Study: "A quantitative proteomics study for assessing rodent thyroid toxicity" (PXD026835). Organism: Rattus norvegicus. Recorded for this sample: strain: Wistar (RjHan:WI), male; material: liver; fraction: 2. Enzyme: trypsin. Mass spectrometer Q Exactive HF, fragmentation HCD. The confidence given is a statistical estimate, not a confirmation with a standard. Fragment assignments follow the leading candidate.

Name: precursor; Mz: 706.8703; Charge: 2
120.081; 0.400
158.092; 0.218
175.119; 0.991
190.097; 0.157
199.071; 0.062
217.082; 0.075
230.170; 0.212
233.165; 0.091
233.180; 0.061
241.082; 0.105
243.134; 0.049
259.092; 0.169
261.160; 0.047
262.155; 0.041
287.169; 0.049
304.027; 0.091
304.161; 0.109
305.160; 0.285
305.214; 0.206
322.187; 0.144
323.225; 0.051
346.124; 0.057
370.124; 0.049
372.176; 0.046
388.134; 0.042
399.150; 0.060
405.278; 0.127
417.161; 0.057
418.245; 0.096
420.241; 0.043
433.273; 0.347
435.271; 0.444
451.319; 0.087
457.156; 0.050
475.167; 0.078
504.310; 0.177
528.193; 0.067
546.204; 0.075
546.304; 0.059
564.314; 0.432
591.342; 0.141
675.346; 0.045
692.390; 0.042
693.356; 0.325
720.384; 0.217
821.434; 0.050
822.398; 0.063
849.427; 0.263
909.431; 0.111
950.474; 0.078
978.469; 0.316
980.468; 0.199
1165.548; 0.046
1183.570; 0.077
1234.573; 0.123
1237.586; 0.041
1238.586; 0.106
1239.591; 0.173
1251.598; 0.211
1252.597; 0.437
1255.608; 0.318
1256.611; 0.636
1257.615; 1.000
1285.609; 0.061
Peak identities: 175.119 y_1 +R, 322.187 y_2 +F, 435.271 y_3 +L, 564.314 y_4 +E, 693.356 y_5 +E, 822.398 y_6 +E, 909.431 y_7 +S, 980.468 y_8 +A, 433.273 b_1 +(+304.21)-Q, 504.310 b_2 +A, 591.342 b_3 +S, 720.384 b_4 +E, 849.427 b_5 +E, 978.469 b_6 +E, 158.092 y_1-NH3, 305.160 y_2-NH3, 418.245 y_3-NH3, 546.304 y_4-H2O, 675.346 y_5-H2O, 405.278 a_1, 692.390 a_4, 821.434 a_5, 950.474 a_6, 199.071 internal SE-H2O, 217.082 internal SE, 233.165 internal LF-CO, 241.082 internal EE-H2O, 243.134 internal EL, 259.092 internal EE, 261.160 internal LF, 346.124 internal SEE, 370.124 internal EEE-H2O, 372.176 internal EEL, 388.134 internal EEE, 417.161 internal ASEE, 475.167 internal SEEE, 120.081 F immonium, 305.214 cleaved tag
Possible identities: {"(+304.21)-QASEEELFR": 0.99}
Calculated mass: 1411.7268 Da; Precursor mass error: -0.5 ppm; Intensity explained: 60%; Bonds covered: 8 of 8; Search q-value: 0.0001; Order not fixed by the main ion series: none